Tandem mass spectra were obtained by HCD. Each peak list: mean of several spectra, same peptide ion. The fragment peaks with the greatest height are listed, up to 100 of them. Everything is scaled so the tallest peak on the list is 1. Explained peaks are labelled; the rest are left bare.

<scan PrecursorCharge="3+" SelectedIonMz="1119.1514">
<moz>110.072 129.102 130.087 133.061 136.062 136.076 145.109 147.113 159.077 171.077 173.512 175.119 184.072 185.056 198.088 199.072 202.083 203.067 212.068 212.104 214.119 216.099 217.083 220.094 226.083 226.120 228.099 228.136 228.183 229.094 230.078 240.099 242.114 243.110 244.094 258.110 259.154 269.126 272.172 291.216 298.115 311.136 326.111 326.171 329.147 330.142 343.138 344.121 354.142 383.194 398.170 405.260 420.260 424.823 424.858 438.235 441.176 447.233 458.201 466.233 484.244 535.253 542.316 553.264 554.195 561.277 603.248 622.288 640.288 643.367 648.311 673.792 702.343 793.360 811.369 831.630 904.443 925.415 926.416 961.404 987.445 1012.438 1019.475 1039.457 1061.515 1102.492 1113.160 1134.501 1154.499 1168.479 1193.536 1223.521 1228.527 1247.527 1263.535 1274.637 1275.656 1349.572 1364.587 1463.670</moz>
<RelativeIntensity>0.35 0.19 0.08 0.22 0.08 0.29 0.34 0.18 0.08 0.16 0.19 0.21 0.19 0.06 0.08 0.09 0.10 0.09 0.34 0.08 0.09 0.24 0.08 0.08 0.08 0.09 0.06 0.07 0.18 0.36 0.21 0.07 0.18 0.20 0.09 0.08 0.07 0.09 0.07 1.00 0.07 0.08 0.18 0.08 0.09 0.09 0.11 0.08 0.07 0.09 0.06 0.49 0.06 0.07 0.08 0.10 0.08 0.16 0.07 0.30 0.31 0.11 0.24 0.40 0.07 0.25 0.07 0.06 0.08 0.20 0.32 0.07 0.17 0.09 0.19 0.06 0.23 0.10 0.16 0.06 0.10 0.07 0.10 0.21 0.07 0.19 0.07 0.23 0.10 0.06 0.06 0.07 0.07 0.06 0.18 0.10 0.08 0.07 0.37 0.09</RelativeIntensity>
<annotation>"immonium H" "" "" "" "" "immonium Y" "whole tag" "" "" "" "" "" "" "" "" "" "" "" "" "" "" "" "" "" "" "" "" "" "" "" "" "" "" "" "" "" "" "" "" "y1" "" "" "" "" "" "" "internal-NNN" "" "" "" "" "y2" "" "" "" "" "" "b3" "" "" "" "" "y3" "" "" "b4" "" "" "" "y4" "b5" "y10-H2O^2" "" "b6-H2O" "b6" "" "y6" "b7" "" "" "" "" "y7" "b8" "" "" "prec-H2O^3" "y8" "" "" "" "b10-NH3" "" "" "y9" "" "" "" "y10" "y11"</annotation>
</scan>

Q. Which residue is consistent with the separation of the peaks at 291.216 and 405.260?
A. The step is 114.044; asparagine (N) has residue mass 114.043 and matches it.

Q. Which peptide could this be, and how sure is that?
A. (+144.10)-TSNNSYNNNSYNNNFVTEDDTC(+57.02)THNK(+144.10)
ID confidence: 0.99
Alternatives: nothing close

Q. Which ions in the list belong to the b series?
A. b3, b4, b5, b6, b7 and b8.

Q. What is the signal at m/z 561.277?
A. m/z 561.277 = b4; the first 4 residues (TSNN), charge 1+.

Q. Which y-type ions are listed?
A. y1, y2, y3, y4, y6, y7, y8, y9, y10 and y11.